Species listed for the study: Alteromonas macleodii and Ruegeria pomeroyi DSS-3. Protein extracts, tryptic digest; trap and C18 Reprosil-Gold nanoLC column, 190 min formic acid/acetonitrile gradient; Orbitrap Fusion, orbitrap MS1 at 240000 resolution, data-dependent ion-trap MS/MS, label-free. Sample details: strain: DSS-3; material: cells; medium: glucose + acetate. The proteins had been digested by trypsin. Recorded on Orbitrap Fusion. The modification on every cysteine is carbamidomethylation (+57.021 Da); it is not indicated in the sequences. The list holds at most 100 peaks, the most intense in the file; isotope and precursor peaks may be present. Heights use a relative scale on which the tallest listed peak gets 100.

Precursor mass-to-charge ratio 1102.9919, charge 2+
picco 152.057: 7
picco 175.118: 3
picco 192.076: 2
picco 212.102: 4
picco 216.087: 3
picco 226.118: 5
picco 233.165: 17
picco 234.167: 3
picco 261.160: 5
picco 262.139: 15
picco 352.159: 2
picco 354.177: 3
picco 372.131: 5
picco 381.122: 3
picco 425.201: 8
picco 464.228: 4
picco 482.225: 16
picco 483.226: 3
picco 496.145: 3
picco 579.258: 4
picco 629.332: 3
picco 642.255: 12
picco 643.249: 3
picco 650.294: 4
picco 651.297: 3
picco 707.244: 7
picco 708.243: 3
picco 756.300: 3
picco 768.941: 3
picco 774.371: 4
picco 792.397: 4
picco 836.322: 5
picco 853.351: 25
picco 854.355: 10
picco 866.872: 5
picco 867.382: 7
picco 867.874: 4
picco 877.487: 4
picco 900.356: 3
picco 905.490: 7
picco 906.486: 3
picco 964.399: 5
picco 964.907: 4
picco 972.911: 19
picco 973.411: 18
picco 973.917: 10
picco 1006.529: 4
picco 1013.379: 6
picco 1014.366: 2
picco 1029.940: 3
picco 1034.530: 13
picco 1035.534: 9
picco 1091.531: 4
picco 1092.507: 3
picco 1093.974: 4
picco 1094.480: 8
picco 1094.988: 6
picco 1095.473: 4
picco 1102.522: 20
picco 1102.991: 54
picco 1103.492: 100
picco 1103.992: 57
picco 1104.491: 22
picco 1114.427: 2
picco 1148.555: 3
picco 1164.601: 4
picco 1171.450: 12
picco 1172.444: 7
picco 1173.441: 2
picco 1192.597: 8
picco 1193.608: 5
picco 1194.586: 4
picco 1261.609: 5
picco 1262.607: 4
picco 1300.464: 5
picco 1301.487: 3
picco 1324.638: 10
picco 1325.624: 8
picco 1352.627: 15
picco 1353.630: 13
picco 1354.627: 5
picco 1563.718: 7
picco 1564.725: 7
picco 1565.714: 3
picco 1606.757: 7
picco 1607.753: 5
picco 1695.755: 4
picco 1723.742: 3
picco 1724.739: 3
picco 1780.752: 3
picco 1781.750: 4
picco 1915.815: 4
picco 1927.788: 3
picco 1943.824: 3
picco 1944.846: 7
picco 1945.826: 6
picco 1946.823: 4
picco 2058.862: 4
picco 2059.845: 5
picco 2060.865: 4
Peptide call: FLPDRYIEGTCPNCGYDK
How sure: very strong, 99%
Other possibilities: n/a
Mods: only the fixed ones | Theoretical neutral mass: 2203.9667 Da | Matched intensity: 81% | Bonds covered: 15 of 17 | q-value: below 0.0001 | Species: Ruegeria pomeroyi | Precursor neutral mass: 2203.969 Da
What each peak is: internal-PN at 212.102, a_2 at 233.165, a_2 M+1 at 234.167, b_2 at 261.160, y_2 at 262.139, internal-CPN at 372.131, internal-CGY at 381.122, y_3 at 425.201, y_4 at 482.225, y_4 M+1 at 483.226, internal-CGYD at 496.145, b_5 at 629.332, y_5 at 642.255, internal-PNCGYD at 707.244, internal-PNCGYD M+1 at 708.243, y_6 at 756.300, internal-PDRYIE at 774.371, b_6 at 792.397, y_7-17 at 836.322, y_7 at 853.351, y_7 M+1 at 854.355, y_14^2 at 866.872, a_7 at 877.487, b_7 at 905.490, b_7 M+1 at 906.486, y_16-17^2 at 964.399, y_16-17^2 M+1 at 964.907, y_16^2 at 972.911, y_16^2 M+1 at 973.411, y_16^2 M+2 at 973.917, a_8 at 1006.529, y_8 at 1013.379, b_17^2 at 1029.940, b_8 at 1034.530, b_8 M+1 at 1035.534, b_9 at 1091.531, precursor-18^2 at 1093.974, precursor-17^2 at 1094.480, precursor-17^2 M+1 at 1094.988, precursor^2 at 1102.991, precursor^2 M+1 at 1103.492, precursor^2 M+2 at 1103.992, precursor^2 M+3 at 1104.491, y_9 at 1114.427, a_10 at 1164.601, y_10 at 1171.450, y_10 M+1 at 1172.444, y_10 M+2 at 1173.441, b_10 at 1192.597, b_10 M+1 at 1193.608, a_11 at 1324.638, b_11 at 1352.627, b_11 M+1 at 1353.630, b_11 M+2 at 1354.627, b_13 at 1563.718, b_13 M+1 at 1564.725, a_14 at 1695.755, b_14 at 1723.742, b_14 M+1 at 1724.739, b_15 at 1780.752, b_15 M+1 at 1781.750, y_16-17 at 1927.788, b_16 at 1943.824, y_16 at 1944.846, b_17 at 2058.862